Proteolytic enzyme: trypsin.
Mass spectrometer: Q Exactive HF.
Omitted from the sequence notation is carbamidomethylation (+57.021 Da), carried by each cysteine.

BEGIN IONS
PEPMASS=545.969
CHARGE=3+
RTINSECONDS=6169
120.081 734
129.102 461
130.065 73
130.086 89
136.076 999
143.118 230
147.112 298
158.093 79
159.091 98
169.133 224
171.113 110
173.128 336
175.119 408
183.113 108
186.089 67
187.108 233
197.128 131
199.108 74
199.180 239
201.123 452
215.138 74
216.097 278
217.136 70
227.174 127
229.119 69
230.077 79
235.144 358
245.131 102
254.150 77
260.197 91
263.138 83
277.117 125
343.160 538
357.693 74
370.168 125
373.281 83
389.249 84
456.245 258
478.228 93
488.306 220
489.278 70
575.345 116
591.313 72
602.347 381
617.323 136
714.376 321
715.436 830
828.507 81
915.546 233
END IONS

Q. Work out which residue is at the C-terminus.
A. Lysine [K].

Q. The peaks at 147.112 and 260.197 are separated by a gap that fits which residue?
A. Peak-to-peak difference 113.085; matches leucine or isoleucine (L/I), residue mass 113.084.

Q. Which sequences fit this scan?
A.
- VYSQATASILNDLLK, 0.99

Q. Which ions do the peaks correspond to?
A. y1 = 147.112 | y2 = 260.197 | y3 = 373.281 | y4 = 488.306 | y5 = 602.347 | y6 = 715.436 | y7 = 828.507 | y8 = 915.546 | b2 = 263.138 | b4 = 478.228 | y1-H2O = 129.102 | y1-NH3 = 130.086 | b2-H2O = 245.131 | a2 = 235.144 | internal-LND = 343.160 | internal-ILND = 456.245 | imm(Y) = 136.076

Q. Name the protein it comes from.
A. Penicillin-binding protein PBP1B (pbp1b, A0AAX1K2I8), residues 602 to 616.

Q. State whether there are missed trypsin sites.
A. It has none.